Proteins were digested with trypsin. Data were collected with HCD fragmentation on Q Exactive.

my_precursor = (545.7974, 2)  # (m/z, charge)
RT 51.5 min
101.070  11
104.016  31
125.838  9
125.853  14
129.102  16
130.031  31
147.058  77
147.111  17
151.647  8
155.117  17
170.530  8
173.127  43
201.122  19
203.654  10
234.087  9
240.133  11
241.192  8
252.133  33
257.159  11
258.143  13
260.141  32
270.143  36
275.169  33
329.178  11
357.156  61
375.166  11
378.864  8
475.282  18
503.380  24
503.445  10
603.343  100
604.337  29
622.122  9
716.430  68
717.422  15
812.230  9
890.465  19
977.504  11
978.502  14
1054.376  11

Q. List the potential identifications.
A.
- LSC[Propionamide]LGASLQK	90%

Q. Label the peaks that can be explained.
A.
y6 603.343
y7 716.430
b3-H2O 357.156
a2 173.127
y2 275.169
b2 201.122
y8 890.465
y4 475.282
y1 147.111
y1-H2O 129.102
y9 13C 978.502
y2-NH3 258.143
immonium Q 101.070
y2-H2O 257.159
b3 375.166
y9 977.504
SLQ internal 329.178

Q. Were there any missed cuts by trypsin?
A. Missed cleavages: none.